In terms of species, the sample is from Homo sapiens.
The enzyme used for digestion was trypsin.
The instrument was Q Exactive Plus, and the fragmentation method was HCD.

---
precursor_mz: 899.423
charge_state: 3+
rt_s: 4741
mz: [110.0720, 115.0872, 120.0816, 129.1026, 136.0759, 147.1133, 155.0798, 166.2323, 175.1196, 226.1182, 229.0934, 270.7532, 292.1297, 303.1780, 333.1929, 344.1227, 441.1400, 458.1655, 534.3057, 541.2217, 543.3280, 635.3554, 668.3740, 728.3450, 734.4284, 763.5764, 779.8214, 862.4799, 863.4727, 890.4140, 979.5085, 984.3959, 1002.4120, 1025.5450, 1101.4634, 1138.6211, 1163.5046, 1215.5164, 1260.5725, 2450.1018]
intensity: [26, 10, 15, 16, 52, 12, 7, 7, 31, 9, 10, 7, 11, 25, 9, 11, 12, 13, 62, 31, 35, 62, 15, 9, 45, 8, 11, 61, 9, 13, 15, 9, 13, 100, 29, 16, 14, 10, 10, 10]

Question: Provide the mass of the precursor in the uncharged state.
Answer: 2695.247 Da, which is the difference m/z − 1.00728 multiplied by 3.

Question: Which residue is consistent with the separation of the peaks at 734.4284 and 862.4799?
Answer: Here the gap is 128.0515, a match for glutamine (Q) with its residue mass of 128.0586.

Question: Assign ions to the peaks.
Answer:
110.0720	immonium H
136.0759	immonium Y
155.0798	b2-H2O+
175.1196	y1+
226.1182	b3-H2O+
229.0934	int NN
292.1297	int YQ
344.1227	int NND
458.1655	int NNND
534.3057	y4+
541.2217	b5+
635.3554	y5+
734.4284	y6+
779.8214	b14++
862.4799	y7+
984.3959	b9-H2O+
1002.4120	b9+
1025.5450	y8+
1138.6211	y9+
1215.5164	b11+

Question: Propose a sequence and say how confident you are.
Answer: ATAHC[+57.0215]PNSYVNNNDIYQVTPVYR (99%)